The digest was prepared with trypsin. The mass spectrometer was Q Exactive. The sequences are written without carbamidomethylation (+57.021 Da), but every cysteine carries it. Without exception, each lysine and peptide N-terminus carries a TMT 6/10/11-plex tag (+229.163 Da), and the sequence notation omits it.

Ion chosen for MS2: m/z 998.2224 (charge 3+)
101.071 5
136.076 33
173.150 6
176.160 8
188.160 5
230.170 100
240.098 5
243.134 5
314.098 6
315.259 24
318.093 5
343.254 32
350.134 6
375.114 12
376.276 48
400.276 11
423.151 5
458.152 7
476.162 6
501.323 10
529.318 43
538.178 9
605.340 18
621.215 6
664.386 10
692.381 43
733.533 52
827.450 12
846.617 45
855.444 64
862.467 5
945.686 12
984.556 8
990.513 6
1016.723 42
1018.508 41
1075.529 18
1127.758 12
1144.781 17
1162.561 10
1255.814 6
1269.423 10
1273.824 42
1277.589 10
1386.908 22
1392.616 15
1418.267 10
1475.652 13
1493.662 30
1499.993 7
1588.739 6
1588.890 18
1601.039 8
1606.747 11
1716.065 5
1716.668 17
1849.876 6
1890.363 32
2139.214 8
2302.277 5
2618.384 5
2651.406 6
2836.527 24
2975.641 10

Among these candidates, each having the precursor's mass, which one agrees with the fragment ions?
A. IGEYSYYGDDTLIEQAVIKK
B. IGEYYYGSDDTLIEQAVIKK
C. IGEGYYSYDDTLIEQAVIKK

(B)
How many b and y ions does each candidate match? 20 for A, 23 for B and 19 for C.

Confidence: firm, 99%
Peak annotations:
230.170 → whole tag
855.444 → b5
733.533 → y2
376.276 → y1
846.617 → y3
529.318 → b3
692.381 → b4
1016.723 → y5
1273.824 → y7
1018.508 → b6
136.076 → imm(Y)
343.254 → b1
1493.662 → b11
315.259 → a1
1386.908 → y8
1075.529 → b7
1144.781 → y6
1392.616 → b10
1475.652 → b11-H2O
945.686 → y4
1127.758 → y6-NH3
827.450 → a5
375.114 → int. GSDD
400.276 → b2
1606.747 → b12
501.323 → a3
1277.589 → b9
1162.561 → b8
664.386 → a4
1601.039 → y10
1499.993 → y9
990.513 → a6
1588.739 → b12-H2O
1255.814 → y7-H2O
350.134 → int. GEY
243.134 → int. IE
101.071 → imm(Q)
318.093 → int. SDD
1716.065 → y11
423.151 → int. YGSD